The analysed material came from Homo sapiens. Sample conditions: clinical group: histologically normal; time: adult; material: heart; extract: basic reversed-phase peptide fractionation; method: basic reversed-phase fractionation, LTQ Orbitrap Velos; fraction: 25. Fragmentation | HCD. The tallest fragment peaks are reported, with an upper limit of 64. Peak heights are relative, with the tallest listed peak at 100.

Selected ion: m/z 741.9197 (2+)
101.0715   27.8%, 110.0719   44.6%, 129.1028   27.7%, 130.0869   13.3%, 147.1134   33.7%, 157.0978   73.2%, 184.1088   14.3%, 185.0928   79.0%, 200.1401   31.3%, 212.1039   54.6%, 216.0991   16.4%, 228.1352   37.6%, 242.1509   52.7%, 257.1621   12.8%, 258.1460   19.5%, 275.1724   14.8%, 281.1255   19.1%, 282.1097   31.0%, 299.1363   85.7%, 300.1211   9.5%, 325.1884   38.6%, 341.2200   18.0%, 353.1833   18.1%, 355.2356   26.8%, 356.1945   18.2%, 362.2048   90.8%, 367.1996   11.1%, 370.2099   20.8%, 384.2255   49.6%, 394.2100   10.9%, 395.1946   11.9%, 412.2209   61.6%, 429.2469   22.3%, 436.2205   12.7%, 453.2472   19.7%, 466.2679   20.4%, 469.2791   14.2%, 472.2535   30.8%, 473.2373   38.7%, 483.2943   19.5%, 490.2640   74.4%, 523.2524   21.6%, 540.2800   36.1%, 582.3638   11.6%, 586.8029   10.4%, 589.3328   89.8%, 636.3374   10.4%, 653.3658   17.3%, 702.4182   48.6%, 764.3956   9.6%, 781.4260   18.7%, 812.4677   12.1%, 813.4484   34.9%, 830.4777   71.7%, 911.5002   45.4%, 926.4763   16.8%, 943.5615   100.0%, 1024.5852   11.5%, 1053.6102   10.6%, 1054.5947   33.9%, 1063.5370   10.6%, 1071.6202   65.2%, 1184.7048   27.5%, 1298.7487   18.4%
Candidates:
1. SPNLQLQIVQSQK, probability 0.99
Mods: none
Calculated monoisotopic mass: 1481.8202 Da
Taxon: Homo sapiens
Neutral mass: 1481.825 Da
Residues whose order the peaks leave open: S1-P2
Fragment ions:
101.0715   27.8% immonium Q, 110.0719   44.6% ?, 129.1028   27.7% y1-H2O+, 130.0869   13.3% y1-NH3+, 147.1134   33.7% y1+, 157.0978   73.2% a2+, 184.1088   14.3% internal-PN-CO, 185.0928   79.0% b2+, 200.1401   31.3% internal-NL-CO, 212.1039   54.6% internal-PN, 216.0991   16.4% internal-QS, 228.1352   37.6% internal-NL, 242.1509   52.7% internal-LQ, 257.1621   12.8% y2-H2O+, 258.1460   19.5% y2-NH3+, 275.1724   14.8% y2+, 281.1255   19.1% b3-H2O+, 282.1097   31.0% b3-NH3+, 299.1363   85.7% b3+, 300.1211   9.5% ?, 325.1884   38.6% internal-PNL, 341.2200   18.0% internal-QIV, 353.1833   18.1% ?, 355.2356   26.8% internal-LQL, 356.1945   18.2% internal-NLQ, 362.2048   90.8% y3+, 367.1996   11.1% ?, 370.2099   20.8% internal-QLQ, 384.2255   49.6% a4+, 394.2100   10.9% b4-H2O+, 395.1946   11.9% b4-NH3+, 412.2209   61.6% b4+, 429.2469   22.3% ?, 436.2205   12.7% ?, 453.2472   19.7% internal-PNLQ, 466.2679   20.4% ?, 469.2791   14.2% internal-NLQL, 472.2535   30.8% y4-H2O+, 473.2373   38.7% y4-NH3+, 483.2943   19.5% internal-LQLQ, 490.2640   74.4% y4+, 523.2524   21.6% b5-NH3+, 540.2800   36.1% b5+, 582.3638   11.6% ?, 586.8029   10.4% ?, 589.3328   89.8% y5+, 636.3374   10.4% b6-NH3+, 653.3658   17.3% b6+, 702.4182   48.6% y6+, 764.3956   9.6% b7-NH3+, 781.4260   18.7% b7+, 812.4677   12.1% y7-H2O+, 813.4484   34.9% y7-NH3+, 830.4777   71.7% y7+, 911.5002   45.4% ?, 926.4763   16.8% ?, 943.5615   100.0% y8+, 1024.5852   11.5% ?, 1053.6102   10.6% y9-H2O+, 1054.5947   33.9% y9-NH3+, 1063.5370   10.6% ?, 1071.6202   65.2% y9+, 1184.7048   27.5% y10+, 1298.7487   18.4% y11+